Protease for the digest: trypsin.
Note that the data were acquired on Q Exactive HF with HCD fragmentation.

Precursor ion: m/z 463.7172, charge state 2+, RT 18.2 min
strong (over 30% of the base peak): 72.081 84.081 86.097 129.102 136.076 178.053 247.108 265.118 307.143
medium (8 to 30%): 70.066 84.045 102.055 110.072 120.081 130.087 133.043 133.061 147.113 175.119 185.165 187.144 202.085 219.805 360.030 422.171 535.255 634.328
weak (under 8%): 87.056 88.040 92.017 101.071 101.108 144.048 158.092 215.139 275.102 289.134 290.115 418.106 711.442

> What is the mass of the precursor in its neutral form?
First m/z − 1.00728, then × 2: 925.420 Da.

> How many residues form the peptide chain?
Its length is 7 residues.

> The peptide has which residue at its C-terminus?
K = lysine.

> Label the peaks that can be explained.
imm. V 72.08, imm. E-H2O 84.05, imm. K-NH3 84.08, imm. L/I 86.10, imm. D 88.04, imm. K 101.11, a1 102.06, y1-H2O 129.10, y1-NH3 130.09, imm. C(cam) 133.04, imm. Y 136.08, y1 147.11, a2 265.12, b2-H2O 275.10, y2-H2O 289.13, y2-NH3 290.12, y2 307.14, y3 422.17, y4 535.26, y5 634.33

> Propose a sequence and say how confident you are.
EYVIDC[+57.0215]K 0.99